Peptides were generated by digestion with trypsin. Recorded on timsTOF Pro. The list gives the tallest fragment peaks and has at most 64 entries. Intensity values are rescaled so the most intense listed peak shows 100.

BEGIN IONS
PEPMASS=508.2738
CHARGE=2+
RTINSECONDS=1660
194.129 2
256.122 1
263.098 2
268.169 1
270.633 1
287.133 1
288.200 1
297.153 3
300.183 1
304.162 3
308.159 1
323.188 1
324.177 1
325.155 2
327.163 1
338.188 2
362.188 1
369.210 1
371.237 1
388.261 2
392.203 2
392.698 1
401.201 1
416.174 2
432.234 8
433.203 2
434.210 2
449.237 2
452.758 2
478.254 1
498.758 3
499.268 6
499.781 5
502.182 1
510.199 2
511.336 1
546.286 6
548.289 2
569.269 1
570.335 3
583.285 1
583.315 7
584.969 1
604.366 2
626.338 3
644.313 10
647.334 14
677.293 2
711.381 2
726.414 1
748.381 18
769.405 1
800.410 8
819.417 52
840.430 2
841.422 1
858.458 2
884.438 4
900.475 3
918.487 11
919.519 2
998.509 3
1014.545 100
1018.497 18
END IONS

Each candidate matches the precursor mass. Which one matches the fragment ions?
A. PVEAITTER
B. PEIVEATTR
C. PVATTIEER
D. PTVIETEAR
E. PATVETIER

PVATTIEER, option C.

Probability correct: 0.99
What each peak is:
y(2)-NH3: 287.133
y(2): 304.162
b(4): 369.210
y(3)-NH3: 416.174
y(3): 433.203
precursor-H2O 2+: 499.268
y(4): 546.286
y(5): 647.334
y(6): 748.381
y(7): 819.417
b(8): 841.422
y(8)-H2O: 900.475
y(8): 918.487